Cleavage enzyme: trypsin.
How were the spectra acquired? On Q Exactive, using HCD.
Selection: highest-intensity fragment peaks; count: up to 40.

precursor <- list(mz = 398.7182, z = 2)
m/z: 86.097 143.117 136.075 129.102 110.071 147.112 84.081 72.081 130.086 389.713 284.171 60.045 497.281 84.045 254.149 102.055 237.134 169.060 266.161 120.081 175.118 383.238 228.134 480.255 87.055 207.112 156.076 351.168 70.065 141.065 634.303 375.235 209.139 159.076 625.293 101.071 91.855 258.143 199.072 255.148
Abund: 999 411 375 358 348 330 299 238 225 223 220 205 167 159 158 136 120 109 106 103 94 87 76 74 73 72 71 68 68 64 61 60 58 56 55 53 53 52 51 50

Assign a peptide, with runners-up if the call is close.
EGINVHK
Probability correct: 0.99

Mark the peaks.
imm(V): 72.08
imm(E-18): 84.05
imm(K-17): 84.08
imm(L/I): 86.10
imm(N): 87.06
a1: 102.06
imm(H): 110.07
y1-18: 129.10
y1-17: 130.09
y1: 147.11
a2: 159.08
b2-18: 169.06
internal VH-28: 209.14
internal IN: 228.13
internal VH: 237.13
y2-18: 266.16
y2: 284.17
y3: 383.24
precursor-18^2+: 389.71
y4-17: 480.26
y4: 497.28

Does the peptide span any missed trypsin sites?
No.